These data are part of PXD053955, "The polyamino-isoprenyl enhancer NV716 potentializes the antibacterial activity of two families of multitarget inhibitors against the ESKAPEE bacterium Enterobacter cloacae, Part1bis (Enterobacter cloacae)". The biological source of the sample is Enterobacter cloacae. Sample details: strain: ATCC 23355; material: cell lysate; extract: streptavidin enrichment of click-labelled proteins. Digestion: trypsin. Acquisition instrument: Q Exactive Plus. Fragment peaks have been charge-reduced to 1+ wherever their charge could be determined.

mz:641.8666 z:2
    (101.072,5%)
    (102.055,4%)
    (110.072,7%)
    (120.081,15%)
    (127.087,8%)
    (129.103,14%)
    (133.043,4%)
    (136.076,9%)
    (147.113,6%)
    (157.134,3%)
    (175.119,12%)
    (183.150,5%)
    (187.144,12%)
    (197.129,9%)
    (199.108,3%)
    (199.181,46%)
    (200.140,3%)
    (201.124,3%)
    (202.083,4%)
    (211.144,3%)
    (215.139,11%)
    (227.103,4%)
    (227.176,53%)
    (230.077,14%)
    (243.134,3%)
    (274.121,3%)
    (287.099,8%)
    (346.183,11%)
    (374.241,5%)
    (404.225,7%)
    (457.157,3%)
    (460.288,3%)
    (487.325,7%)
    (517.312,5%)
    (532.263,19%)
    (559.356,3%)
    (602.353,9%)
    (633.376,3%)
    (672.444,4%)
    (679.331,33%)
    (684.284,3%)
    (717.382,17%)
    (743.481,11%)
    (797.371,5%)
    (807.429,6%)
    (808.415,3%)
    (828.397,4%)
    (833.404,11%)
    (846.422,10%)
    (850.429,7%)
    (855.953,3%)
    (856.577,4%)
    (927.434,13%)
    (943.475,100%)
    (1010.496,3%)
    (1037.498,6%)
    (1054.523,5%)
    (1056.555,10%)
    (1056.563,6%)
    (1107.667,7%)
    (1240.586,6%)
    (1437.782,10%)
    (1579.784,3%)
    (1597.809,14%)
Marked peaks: 147.113 [y1], 374.241 [y3], 487.325 [y4], 602.353 [y5], 717.382 [y6], 846.422 [y7], 943.475 [y8], 1056.555 [y9], 227.176 [b2], 129.103 [y1-18], 199.181 [a2], 183.150 [internal LP-28], 199.108 [internal PE-28], 211.144 [internal LP], 227.103 [internal PE], 457.157 [internal PEN[Deamidated]D], 684.284 [internal PEN[Deamidated]DIN], 102.055 [imm. E]
Proposed sequence: IILPEN[Deamidated]DINLK - 99%
Modifications: deamidation on N6 | Intensity explained: 47% | Backbone bonds with an ion: 8 of 10 | Order taken from the database: N9-L10